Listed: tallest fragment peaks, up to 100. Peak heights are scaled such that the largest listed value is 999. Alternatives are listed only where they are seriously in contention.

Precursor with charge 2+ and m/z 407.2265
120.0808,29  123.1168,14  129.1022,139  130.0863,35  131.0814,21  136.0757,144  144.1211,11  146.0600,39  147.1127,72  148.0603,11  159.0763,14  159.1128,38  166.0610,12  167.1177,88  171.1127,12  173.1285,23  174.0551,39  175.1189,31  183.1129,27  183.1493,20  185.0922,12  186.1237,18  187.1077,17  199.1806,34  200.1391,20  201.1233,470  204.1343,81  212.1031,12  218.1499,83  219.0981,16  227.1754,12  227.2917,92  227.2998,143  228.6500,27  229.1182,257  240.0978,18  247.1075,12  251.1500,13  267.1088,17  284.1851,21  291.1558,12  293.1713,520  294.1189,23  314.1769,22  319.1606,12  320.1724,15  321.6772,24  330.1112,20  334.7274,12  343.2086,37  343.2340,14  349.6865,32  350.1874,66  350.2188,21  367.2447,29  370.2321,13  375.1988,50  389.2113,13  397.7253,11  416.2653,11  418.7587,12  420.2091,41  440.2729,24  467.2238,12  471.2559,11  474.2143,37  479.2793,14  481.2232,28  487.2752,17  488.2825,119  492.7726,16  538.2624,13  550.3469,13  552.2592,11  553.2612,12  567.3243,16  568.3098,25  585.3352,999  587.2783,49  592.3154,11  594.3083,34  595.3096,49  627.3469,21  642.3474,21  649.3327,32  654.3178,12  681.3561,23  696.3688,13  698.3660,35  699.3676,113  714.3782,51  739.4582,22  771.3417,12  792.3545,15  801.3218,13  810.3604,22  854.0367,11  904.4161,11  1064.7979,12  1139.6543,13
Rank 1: VEPLRAE
Estimated probability: 0.99
Mods: none
Calculated monoisotopic mass: 812.4392 Da
Explained intensity: 50%
Bonds covered: 6 of 6
Protein match: Apolipoprotein A-I (APOA1, P02647)
Species: Homo sapiens
Assignments:
ion	m/z
y1	148.0603
a2	201.1233
y2	219.0981
b2	229.1182
y5(2+)	293.1713
int. PLR	367.2447
y3	375.1988
y4-NH3	471.2559
y4	488.2825
y5-H2O	567.3243
y5-NH3	568.3098
y5	585.3352
y6-H2O	696.3688
y6	714.3782

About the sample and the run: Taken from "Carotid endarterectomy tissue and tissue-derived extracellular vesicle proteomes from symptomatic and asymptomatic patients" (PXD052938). Sample from Homo sapiens. Proteins were cut into peptides with trypsin. Precursors were fragmented using HCD; instrument: Orbitrap Exploris 480.